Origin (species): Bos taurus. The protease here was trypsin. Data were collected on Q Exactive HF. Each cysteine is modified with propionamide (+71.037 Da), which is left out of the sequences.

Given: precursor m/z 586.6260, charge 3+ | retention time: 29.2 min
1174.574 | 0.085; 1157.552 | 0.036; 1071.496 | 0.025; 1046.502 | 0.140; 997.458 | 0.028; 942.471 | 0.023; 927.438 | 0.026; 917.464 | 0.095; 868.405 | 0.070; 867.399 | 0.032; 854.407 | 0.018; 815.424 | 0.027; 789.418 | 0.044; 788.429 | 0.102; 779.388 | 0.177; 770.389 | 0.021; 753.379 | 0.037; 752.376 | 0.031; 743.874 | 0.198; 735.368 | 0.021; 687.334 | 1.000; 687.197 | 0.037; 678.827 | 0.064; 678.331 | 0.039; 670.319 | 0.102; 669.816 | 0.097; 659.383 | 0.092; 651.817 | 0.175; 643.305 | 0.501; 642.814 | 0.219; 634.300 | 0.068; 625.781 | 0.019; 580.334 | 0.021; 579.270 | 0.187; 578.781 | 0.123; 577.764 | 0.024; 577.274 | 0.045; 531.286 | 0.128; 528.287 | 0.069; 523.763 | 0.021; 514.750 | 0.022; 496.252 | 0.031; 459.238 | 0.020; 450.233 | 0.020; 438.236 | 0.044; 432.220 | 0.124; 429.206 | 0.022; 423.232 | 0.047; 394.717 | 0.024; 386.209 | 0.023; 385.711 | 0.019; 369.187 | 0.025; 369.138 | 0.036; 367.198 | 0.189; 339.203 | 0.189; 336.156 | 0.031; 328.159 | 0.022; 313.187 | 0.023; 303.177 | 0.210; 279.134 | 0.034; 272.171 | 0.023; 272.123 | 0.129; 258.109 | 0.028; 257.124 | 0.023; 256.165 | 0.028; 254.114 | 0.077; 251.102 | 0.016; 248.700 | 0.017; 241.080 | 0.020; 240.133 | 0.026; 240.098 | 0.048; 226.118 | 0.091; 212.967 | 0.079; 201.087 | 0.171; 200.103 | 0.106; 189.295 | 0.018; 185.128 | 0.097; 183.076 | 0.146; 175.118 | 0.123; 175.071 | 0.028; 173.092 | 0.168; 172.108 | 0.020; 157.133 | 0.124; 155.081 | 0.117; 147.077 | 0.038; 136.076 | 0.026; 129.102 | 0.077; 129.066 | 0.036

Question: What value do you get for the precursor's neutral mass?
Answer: The expression (m/z − 1.00728) × 3 evaluates to 1756.856 Da.

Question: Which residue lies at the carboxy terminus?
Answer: Arginine (R).

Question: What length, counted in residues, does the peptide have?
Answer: It contains 15 residues.

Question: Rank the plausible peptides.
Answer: EAALAQQEEEKVEQR [near certain]

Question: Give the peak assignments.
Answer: 157.133: internal AL-28, 172.108: internal AQ-28, 173.092: a2, 175.118: y1, 183.076: b2-18, 185.128: internal AL, 200.103: internal AQ, 201.087: b2, 240.098: internal QE-18, 254.114: b3-18, 256.165: internal AAL, 257.124: internal QQ, 258.109: internal QE, 272.123: b3, 303.177: y2, 313.187: internal LAQ, 328.159: internal AQQ, 367.198: b4-18, 385.711: y6-18(2+), 386.209: y6-17(2+), 394.717: y6(2+), 432.220: y3, 438.236: b5-18, 450.233: y7-18(2+), 459.238: y7(2+), 496.252: y12(3+), 514.750: y8-18(2+), 523.763: y8(2+), 531.286: y4, 578.781: y9-18(2+), 579.270: y9-17(2+), 642.814: y10-18(2+), 643.305: y10-17(2+), 651.817: y10(2+), 659.383: y5, 678.331: y11-18(2+), 678.827: y11-17(2+), 687.334: y11(2+), 735.368: y12-17(2+), 743.874: y12(2+), 770.389: y13-18(2+), 779.388: y13(2+), 788.429: y6, 917.464: y7, 1046.502: y8, 1157.552: y9-17, 1174.574: y9